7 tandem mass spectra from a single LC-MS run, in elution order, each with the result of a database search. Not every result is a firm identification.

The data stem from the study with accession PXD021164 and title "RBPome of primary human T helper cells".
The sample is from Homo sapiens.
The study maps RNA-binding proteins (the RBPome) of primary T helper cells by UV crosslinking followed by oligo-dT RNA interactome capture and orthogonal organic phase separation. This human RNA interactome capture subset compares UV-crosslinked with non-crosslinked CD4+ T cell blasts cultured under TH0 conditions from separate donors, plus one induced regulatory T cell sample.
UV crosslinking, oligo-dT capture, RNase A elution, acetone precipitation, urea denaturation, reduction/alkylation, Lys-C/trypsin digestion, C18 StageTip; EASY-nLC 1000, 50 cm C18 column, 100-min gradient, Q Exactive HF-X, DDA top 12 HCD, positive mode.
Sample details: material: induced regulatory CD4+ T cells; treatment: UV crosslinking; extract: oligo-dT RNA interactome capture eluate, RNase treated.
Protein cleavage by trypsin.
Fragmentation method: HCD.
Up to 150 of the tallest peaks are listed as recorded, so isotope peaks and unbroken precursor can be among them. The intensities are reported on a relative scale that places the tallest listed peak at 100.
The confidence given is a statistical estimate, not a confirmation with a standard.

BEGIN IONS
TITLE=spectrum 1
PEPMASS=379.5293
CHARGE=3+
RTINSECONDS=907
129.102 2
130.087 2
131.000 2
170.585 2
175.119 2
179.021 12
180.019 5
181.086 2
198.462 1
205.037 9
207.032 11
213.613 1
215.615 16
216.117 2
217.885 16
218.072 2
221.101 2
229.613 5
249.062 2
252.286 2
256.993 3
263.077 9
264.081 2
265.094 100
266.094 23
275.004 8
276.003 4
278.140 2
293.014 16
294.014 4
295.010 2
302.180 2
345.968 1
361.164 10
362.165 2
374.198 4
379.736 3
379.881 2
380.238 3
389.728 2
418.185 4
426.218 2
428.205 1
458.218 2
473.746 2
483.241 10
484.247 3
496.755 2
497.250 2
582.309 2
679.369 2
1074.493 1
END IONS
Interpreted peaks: 175.119: y1 +R, 426.218: y3 +GH(+57.02), 213.613: y3++, 483.241: y4 +G, 582.309: y5 +V, 679.369: y6 +P, 361.164: b3 +RM(+15.99)G, 181.086: b3++, 458.218: b4 +P, 229.613: b4++, 278.140: b5++ +P, 221.101: b4-NH3++, 362.165: b3 iso1, 484.247: y4 iso1
Peptide: RM(+15.99)GPPVGGH(+57.02)R
Chance of being right: 40%
Lower-ranked matches: another sequence or form - 60%

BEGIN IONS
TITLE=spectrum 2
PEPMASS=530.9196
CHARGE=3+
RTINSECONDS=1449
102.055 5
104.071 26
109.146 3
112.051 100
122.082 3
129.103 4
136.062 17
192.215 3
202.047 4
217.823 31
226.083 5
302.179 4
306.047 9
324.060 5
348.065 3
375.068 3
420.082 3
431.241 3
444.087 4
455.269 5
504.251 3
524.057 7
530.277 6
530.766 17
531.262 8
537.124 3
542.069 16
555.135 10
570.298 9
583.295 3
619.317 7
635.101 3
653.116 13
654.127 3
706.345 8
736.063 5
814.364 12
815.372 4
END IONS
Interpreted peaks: 431.241: y3 +QQR, 619.317: y5 +ST, 706.345: y6 +S, 455.269: b3 +(+57.02)-RLQ, 570.298: b4 +D, 814.364: b6 +ED, 102.055: imm. E, 815.372: b6 iso1
Peptide: (+57.02)-RLQDEDASSTQQR
Chance of being right: 35%
Lower-ranked matches: another sequence or form - 65%

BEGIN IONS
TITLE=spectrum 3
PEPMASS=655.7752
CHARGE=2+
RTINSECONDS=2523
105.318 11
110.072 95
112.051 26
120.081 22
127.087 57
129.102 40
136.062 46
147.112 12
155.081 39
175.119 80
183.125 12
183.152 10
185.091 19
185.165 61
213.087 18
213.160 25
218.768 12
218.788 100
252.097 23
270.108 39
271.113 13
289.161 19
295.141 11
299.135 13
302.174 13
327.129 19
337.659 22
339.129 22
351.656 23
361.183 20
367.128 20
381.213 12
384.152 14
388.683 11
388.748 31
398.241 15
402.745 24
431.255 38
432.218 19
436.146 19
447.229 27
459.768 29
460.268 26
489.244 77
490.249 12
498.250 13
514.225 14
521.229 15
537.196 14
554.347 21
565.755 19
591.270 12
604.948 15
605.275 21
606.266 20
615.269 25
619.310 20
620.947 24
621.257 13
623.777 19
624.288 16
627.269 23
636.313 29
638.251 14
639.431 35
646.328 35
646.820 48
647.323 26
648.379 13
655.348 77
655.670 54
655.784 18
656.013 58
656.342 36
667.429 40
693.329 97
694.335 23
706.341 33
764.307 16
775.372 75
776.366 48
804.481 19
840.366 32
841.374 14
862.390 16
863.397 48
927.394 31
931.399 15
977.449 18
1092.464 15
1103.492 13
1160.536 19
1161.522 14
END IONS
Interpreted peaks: 175.119: y1 +R, 361.183: y2 +E(+57.02), 432.218: y3 +A, 489.244: y4 +G, 636.313: y5 +F, 693.329: y6 +G, 840.366: y7 +M(+15.99), 927.394: y8 +S, 521.229: y9++ +N, 627.269: y11++ +PD, 155.081: b2 +GP, 270.108: b3 +D, 384.152: b4 +N, 776.366: y7-CH4SO, 863.397: y8-CH4SO, 977.449: y9-CH4SO, 1092.464: y10-CH4SO, 252.097: b3-H2O, 367.128: b4-NH3, 127.087: a2, 623.777: parent-CH4SO++, 327.129: int. PDN, 120.081: imm. F, 271.113: b3 iso1, 490.249: y4 iso1, 694.335: y6 iso1, 841.374: y7 iso1
Peptide: GPDNSM(+15.99)GFGAE(+57.02)R
Chance of being right: 90%
Modified residues: oxidation on M6 and carbamidomethylation on E11 | Backbone bonds with an ion: 11 of 11 | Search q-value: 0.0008 | Protein: Cold shock domain-containing protein E1 (CSDE1, O75534)

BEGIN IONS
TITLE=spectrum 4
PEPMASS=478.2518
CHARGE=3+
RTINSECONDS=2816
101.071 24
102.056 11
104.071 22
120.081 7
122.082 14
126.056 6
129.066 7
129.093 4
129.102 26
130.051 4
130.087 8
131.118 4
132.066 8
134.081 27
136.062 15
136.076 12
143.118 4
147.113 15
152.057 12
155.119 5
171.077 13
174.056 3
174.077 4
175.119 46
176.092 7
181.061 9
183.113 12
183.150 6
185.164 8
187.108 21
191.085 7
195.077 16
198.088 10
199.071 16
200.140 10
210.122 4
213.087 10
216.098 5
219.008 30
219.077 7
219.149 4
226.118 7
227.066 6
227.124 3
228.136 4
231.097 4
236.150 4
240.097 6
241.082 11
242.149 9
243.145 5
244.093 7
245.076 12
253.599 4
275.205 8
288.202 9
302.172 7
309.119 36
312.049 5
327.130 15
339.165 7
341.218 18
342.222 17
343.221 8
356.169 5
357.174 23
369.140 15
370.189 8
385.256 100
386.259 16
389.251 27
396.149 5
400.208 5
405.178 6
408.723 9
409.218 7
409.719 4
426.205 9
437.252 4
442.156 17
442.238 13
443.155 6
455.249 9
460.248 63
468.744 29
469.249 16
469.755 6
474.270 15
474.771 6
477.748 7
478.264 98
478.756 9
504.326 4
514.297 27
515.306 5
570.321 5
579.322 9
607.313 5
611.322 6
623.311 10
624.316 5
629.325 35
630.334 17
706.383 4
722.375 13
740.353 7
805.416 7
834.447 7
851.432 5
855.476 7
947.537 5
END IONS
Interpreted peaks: 147.113: y1 +K, 275.205: y2 +K, 389.251: y3 +N, 607.313: y4 +W(+31.99), 706.383: y5 +V, 834.447: y6 +Q, 947.537: y7 +I, 474.270: y7++, 129.102: y1-H2O, 130.087: y1-NH3, 409.218: y6-NH3++, 579.322: y9-NH3++, 241.082: b2-H2O, 369.140: b3-H2O, 102.056: a1, 231.097: a2, 101.071: imm. Q, 409.719: y6-NH3++ iso1, 474.771: y7++ iso1
Peptide: EEQVIQVW(+31.99)NKK
Chance of being right: 40%
Lower-ranked matches: another sequence or form - 60%

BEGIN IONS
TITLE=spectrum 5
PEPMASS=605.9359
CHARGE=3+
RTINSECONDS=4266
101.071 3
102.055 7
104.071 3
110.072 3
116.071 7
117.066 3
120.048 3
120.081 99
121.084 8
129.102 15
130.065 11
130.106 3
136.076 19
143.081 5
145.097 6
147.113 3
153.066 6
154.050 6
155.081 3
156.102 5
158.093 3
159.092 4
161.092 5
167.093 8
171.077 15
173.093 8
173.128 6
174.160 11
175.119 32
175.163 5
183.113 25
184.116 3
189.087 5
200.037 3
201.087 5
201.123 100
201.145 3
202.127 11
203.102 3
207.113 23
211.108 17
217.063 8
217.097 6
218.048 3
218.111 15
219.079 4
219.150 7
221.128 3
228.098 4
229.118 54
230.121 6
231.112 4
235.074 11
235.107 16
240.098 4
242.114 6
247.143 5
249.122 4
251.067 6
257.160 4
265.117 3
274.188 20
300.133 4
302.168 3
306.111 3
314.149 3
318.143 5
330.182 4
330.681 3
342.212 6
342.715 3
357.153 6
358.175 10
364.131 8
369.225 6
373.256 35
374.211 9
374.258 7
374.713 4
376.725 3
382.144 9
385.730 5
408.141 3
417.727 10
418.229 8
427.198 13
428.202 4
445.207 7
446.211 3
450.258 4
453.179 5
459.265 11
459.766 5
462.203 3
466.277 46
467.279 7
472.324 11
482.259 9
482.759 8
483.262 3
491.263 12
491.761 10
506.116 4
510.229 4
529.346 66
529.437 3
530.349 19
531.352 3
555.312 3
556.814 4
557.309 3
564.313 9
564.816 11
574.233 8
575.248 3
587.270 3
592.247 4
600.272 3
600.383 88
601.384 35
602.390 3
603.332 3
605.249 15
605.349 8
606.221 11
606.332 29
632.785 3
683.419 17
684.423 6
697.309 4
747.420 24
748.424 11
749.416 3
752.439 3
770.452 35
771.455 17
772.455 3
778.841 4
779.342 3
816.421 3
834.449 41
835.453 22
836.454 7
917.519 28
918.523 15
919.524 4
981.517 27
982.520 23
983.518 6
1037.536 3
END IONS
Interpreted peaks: 175.119: y1 +R, 369.225: y3 +PP, 466.277: y4 +P, 603.332: y5 +H, 302.168: y5++, 632.785: y9++, 697.309: y10++ +E, 778.841: y11++ +Y, 189.087: b2 +ST, 158.093: y1-NH3, 171.077: b2-H2O, 242.114: b3-H2O, 161.092: a2, 600.272: parent-NH3+++, 102.055: imm. E, 110.072: imm. H, 136.076: imm. Y, 467.279: y4 iso1, 779.342: y11++ iso1
Peptide: STAYED(+57.02)YYYHPPPR
Chance of being right: 25%
Lower-ranked matches: STAYE(+57.02)DYYYHPPPR - 5%; STAYEDYYYH(+57.02)PPPR - 5%; another sequence or form - 65%
Positional isomers that this scan does not fully resolve.

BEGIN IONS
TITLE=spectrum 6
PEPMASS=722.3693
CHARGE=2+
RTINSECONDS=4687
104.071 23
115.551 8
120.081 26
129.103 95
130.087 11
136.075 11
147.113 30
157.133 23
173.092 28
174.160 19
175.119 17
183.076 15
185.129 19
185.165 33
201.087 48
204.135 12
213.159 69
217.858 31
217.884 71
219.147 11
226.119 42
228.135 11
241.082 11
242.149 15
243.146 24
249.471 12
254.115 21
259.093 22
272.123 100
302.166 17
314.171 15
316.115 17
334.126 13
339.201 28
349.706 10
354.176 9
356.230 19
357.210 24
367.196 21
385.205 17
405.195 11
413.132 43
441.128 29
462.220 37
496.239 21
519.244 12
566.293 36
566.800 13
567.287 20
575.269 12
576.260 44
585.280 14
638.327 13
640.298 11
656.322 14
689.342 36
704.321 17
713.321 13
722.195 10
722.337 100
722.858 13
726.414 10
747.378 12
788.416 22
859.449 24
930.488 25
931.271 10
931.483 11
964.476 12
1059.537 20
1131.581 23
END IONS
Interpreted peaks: 334.126: y2 +E(+57.02)E, 462.220: y3 +K, 576.260: y4 +N, 689.342: y5 +L, 788.416: y6 +V, 859.449: y7 +A, 930.488: y8 +A, 1059.537: y9 +E, 201.087: b2 +EA, 272.123: b3 +A, 385.205: b4 +L, 585.280: b6 +EA, 656.322: b7 +A, 316.115: y2-H2O, 183.076: b2-H2O, 254.115: b3-H2O, 367.196: b4-H2O, 496.239: b5-H2O, 567.287: b6-H2O, 173.092: a2, 357.210: a4, 242.149: int. AAV, 314.171: int. ALE, 356.230: int. LNK, 931.483: y8 iso1
Peptide: EAALEAAVLNKE(+57.02)E
Chance of being right: 50%
Lower-ranked matches: EAALEAAVLNKEE(+57.02) - 20%; another sequence or form - 30%
Positional isomers that this scan does not fully resolve.

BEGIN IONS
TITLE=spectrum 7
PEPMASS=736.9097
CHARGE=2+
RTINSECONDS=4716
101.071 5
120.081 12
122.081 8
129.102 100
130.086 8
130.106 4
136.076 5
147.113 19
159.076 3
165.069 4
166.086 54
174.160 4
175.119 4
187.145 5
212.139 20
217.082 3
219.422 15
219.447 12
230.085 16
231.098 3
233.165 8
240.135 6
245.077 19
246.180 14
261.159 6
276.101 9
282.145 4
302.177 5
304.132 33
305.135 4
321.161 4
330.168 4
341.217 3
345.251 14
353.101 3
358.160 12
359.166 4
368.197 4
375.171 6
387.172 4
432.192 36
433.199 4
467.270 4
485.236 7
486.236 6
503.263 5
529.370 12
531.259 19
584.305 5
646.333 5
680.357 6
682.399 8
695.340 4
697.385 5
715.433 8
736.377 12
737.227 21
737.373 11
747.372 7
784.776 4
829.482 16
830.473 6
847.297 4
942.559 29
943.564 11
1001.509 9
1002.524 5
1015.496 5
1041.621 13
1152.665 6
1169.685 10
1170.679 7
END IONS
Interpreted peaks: 147.113: y1 +K, 246.180: y2 +V, 345.251: y3 +V, 529.370: y5 +AI, 715.433: y7 +AD, 829.482: y8 +N, 942.559: y9 +L, 1041.621: y10 +V, 1169.685: y11 +Q, 304.132: b2 +(+57.02)-VM(+15.99), 432.192: b3 +Q, 531.259: b4 +V, 1015.496: b9, 130.086: y1-NH3, 1152.665: y11-NH3, 240.135: b2-CH4SO, 129.102: a1, 503.263: a4, 276.101: int. M(+15.99)Q, 341.217: int. QVL, 375.171: int. M(+15.99)QV, 101.071: imm. Q, 130.106: a1 iso1, 305.135: b2 iso1, 433.199: b3 iso1, 943.564: y9 iso1, 1170.679: y11 iso1
Peptide: (+57.02)-VM(+15.99)QVLNADAIVVK
Chance of being right: 90%
Modified residues: carbamidomethylation on the N-terminus and oxidation on M2 | Backbone bonds with an ion: 10 of 12 | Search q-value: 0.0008 | Protein: Staphylococcal nuclease domain-containing protein 1 (SND1, Q7KZF4)